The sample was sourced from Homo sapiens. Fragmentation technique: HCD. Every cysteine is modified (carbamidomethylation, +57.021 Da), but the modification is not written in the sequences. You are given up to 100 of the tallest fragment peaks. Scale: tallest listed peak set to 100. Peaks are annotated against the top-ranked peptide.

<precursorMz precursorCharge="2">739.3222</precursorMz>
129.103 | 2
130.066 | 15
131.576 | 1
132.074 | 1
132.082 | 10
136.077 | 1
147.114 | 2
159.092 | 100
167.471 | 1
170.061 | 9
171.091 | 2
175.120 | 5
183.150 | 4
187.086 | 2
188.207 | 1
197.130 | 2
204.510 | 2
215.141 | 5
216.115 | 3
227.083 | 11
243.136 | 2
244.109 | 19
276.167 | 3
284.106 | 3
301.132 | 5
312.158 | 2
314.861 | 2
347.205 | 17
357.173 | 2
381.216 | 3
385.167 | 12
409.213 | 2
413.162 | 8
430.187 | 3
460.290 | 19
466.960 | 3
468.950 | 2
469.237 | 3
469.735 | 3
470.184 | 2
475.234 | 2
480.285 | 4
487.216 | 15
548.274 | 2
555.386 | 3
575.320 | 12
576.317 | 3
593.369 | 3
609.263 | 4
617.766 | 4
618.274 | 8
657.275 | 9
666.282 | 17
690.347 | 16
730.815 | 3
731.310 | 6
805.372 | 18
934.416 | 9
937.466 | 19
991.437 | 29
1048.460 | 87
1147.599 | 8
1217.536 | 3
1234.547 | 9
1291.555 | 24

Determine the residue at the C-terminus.
Arginine (R)

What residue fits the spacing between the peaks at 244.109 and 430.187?
Peak-to-peak difference 186.078; matches tryptophan (W), residue mass 186.079.

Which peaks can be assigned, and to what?
Imm-W = 159.092, y1+ = 175.120, a2+ = 216.115, b2+ = 244.109, y2+ = 276.167, internal GWG = 301.132, y3+ = 347.205, b3+ = 430.187, y4+ = 460.290, b4+ = 487.216, y5+ = 575.320, y11-NH3++ = 609.263, y11++ = 617.766, y6+ = 690.347, parent-NH3++ = 730.815, y7+ = 805.372, y8+ = 934.416, y9+ = 991.437, y10+ = 1048.460, y11+ = 1234.547, y12+ = 1291.555

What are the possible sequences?
WGWGGEDDDIATR
Conf.: 99%